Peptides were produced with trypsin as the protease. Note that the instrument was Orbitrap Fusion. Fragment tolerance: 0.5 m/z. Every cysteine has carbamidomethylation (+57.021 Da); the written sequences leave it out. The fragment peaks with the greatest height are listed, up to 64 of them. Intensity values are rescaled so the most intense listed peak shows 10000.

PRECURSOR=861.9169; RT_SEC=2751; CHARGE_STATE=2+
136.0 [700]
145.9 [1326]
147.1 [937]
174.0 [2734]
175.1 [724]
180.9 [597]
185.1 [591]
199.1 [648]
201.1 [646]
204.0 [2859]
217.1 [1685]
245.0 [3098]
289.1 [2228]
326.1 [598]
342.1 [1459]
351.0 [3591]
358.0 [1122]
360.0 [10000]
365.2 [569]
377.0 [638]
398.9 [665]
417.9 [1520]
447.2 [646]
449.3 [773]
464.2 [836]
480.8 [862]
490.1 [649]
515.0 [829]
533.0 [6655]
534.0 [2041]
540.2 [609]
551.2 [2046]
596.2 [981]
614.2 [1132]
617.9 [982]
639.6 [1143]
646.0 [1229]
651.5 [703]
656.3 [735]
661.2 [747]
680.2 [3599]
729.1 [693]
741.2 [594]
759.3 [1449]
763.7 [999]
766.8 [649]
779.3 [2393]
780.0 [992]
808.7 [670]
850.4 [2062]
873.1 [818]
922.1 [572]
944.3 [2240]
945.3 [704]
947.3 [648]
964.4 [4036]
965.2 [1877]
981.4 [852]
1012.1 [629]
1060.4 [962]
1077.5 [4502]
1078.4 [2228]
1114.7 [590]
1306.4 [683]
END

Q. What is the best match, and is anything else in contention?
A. [Acetyl]-MDEDILNAVESLFGK - 0.99

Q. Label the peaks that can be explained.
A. 145.9 = a1, 174.0 = b1, 204.0 = y2, 289.1 = b2, 351.0 = y3, 417.9 = b3, 447.2 = y4-17, 464.2 = y4, 515.0 = b4-18, 533.0 = b4, 534.0 = b4 13C, 551.2 = y5, 596.2 = y11^2+, 646.0 = b5, 680.2 = y6, 741.2 = b6-18, 759.3 = b6, 779.3 = y7, 850.4 = y8, 944.3 = b8, 945.3 = b8 13C, 947.3 = y9-17, 964.4 = y9, 1060.4 = y10-17, 1077.5 = y10, 1078.4 = y10 13C

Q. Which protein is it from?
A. GM09415p (CG4853, Q95S44, Drosophila melanogaster), residues 1 to 15 (other genes whose proteins hold it: 1).

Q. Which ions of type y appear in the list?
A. y2, y3, y4, y5, y6, y7, y8, y9, y10 and y11.

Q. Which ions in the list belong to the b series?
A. b1, b2, b3, b4, b5, b6 and b8.

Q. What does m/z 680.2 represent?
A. The peak at m/z 680.2 belongs to y6, i.e. the last 6 residues (ESLFGK), charge 1+.